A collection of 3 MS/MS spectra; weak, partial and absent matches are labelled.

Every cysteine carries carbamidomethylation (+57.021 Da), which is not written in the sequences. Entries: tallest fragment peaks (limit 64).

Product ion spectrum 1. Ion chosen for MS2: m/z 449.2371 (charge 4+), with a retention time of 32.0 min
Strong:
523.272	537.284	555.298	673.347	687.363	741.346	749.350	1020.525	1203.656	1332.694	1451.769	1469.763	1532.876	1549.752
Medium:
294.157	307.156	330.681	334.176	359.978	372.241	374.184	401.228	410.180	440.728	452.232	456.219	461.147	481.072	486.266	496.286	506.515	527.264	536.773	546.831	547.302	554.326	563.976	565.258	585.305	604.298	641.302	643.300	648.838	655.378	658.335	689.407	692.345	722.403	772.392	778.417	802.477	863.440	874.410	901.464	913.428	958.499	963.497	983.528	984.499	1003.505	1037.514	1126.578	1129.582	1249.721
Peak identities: 294.16 (internal-GHV), 456.22 (y4), 537.28 (y5-H2O), 555.30 (y5), 658.34 (b6-NH3), 692.35 (y6), 963.50 (y9), 1003.51 (y10-NH3), 1020.53 (y10), 1332.69 (y13), 1451.77 (y14-H2O), 1469.76 (y14)
Top candidate: NLPHVNVGTIGHVDHGK
How sure: 90%
Modified residues: none

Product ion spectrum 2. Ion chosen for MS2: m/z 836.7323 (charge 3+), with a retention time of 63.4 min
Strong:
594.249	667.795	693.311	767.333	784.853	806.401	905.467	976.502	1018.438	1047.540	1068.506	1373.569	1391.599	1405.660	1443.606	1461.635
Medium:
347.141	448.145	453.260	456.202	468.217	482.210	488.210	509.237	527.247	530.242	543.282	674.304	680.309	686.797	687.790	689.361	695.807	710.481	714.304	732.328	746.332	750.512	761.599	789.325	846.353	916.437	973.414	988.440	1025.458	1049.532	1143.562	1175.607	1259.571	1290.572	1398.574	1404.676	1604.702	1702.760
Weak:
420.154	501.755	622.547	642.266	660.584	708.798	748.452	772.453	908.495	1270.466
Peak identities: 448.15 (internal-CSAE), 456.20 (b5-H2O), 527.25 (b6-H2O), 594.25 (y5), 693.31 (y6), 806.40 (y7), 905.47 (y8), 973.41 (b11-H2O), 976.50 (y9), 1047.54 (y10), 1068.51 (y22 2+), 1175.61 (y12), 1373.57 (b15-NH3), 1404.68 (y14), 1443.61 (b16-H2O), 1461.64 (b16), 1702.76 (b19)
Top candidate: DGTVTAGNSSTINDGAAAVIVCSAEK
How sure: 90%
Modified residues: only the fixed ones

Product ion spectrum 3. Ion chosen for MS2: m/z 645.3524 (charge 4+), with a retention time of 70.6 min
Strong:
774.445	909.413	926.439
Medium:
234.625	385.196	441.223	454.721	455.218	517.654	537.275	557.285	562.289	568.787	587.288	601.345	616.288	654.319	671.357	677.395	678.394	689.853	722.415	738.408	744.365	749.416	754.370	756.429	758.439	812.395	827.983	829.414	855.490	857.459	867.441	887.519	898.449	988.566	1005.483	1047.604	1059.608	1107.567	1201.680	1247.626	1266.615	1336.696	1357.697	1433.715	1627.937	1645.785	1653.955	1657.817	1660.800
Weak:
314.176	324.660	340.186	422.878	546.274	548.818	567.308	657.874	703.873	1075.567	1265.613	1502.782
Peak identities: 988.57 (b19 2+)
Top candidate: IAVNKNASAGLTFTLTFLLAEPSIS
How sure: 40%

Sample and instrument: Proteolysis: trypsin. MS instrument: timsTOF Pro.